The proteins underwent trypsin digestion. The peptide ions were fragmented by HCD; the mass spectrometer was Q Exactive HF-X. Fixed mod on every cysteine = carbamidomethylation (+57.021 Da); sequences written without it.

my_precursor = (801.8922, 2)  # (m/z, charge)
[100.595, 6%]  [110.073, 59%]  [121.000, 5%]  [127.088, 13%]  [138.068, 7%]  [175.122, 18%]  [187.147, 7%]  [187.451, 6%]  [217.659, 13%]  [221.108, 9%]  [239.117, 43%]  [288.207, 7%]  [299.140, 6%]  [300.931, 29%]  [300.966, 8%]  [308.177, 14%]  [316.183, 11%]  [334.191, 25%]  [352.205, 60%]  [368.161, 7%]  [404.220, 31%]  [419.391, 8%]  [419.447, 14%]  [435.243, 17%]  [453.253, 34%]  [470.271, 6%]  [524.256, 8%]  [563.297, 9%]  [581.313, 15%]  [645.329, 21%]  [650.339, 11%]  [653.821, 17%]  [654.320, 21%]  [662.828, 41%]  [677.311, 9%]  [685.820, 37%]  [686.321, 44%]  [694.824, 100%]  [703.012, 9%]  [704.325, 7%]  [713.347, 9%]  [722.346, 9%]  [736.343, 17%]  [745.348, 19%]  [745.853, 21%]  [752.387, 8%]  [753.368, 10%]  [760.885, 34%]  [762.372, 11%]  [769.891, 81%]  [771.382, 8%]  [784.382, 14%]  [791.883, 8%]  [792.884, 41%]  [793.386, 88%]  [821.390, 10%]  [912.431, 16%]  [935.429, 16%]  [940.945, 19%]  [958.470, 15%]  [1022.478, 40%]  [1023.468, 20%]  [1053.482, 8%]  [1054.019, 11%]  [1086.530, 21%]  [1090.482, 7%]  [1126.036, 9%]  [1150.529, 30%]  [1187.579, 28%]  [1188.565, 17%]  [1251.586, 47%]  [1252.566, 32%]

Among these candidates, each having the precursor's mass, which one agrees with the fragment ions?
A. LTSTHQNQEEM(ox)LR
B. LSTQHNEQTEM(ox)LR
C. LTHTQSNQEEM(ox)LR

Answer C: LTHTQSNQEEM(ox)LR. b and y ion matches: 7 for A, 5 for B and 12 for C.

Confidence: very high
Peak labels:
| m/z | ion |
|---|---|
| 110.073 | immonium H |
| 175.122 | y1 |
| 187.147 | a2 |
| 288.207 | y2 |
| 334.191 | b3-H2O |
| 352.205 | b3 |
| 435.243 | y3 |
| 453.253 | b4 |
| 563.297 | b5-H2O |
| 581.313 | b5 |
| 650.339 | b6-H2O |
| 662.828 | y11-CH4SO++ |
| 685.820 | y11-H2O++ |
| 686.321 | y11-NH3++ |
| 694.824 | y11++ |
| 713.347 | y12-CH4SO++ |
| 736.343 | y12-H2O++ |
| 745.348 | y12++ |
| 745.853 | y12++ M+1 |
| 769.891 | precursor-CH4SO++ |
| 792.884 | precursor-H2O++ |
| 793.386 | precursor-NH3++ |
| 821.390 | y6 |
| 935.429 | y7 |
| 958.470 | y8-CH4SO |
| 1022.478 | y8 |
| 1086.530 | y9-CH4SO |
| 1150.529 | y9 |
| 1187.579 | y10-CH4SO |
| 1251.586 | y10 |